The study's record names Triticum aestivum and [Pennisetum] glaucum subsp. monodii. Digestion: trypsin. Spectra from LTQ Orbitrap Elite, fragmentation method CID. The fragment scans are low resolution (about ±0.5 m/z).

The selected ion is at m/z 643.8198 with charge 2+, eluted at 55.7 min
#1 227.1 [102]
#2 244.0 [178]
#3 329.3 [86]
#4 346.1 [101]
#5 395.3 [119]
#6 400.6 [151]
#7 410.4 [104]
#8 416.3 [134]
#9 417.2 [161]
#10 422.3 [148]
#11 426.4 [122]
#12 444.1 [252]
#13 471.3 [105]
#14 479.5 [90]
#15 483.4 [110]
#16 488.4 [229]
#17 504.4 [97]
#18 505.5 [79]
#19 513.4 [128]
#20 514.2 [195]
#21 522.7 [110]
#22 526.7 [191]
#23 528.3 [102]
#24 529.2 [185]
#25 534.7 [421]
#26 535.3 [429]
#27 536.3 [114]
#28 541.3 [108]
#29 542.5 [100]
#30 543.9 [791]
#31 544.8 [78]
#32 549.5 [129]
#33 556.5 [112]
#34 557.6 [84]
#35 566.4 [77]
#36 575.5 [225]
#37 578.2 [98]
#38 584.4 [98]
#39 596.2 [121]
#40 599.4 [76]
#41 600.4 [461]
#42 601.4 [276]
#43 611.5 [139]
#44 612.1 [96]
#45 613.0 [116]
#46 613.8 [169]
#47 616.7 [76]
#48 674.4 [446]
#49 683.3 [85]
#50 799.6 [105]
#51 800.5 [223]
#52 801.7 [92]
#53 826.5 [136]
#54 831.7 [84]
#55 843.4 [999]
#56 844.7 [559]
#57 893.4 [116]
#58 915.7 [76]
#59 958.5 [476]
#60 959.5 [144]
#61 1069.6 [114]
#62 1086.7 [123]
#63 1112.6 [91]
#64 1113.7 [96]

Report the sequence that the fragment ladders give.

The precursor at m/z 643.8198 with charge 2+ has a neutral mass of 1285.625 Da.

Starting from water plus a proton (19.018), the y series reads from the C-terminus:
y 346.1: +327.1 = a gap (residues unknown)
y 417.2: +71.1 = A
y 488.4: +71.2 = A
y 843.4: +355.0 = a gap (residues unknown)
y 958.5: +115.1 = D
y 1086.7: +128.2 = K/Q
From the final y ion to the whole peptide (MH+): 199.9 = a gap (could be A + E, or C + P, or L/I + S, or T + V, in either order)

b ladder (N-terminus first), start = proton (1.007):
b 329.3: +328.3 = a gap (residues unknown)
b 444.1: +114.8 = D
b 541.3: +97.2 = P
b 1112.6: +571.3 = a gap (residues unknown)
From the last b ion up to MH+ less water: 156.0 = R

Across the two ladders, b 541.3 to the complement of y 488.4: 257.9 = a gap consistent with E + E
Across the two ladders, b 1112.6 to the complement of y 346.1: 171.1 = a gap (could be G + N, in either order)

Sequence with mass gaps: [199.9 Da](K/Q)DP[257.9 Da]AA[171.1 Da]R.

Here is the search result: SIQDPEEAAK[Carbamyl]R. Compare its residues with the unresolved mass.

SI weighs 200.116, for the gap of 199.9.
EE weighs 258.085, for the gap of 257.9.
K[Carbamyl] weighs 171.101, for the gap of 171.1.
Its calculated mass is 1285.626 Da, and the precursor gives 1285.625.

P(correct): 85%
Explained peaks: b3 at 329.3; y2 at 346.1; a4 at 416.3; y3 at 417.2; y7++ at 422.3; b4 at 444.1; y4 at 488.4; b5 at 541.3; y9++ at 543.9; y5-H2O at 599.4; y10++ at 600.4; y7 at 843.4; y8 at 958.5; y8 M+1 at 959.5; y9 at 1086.7; b10 at 1112.6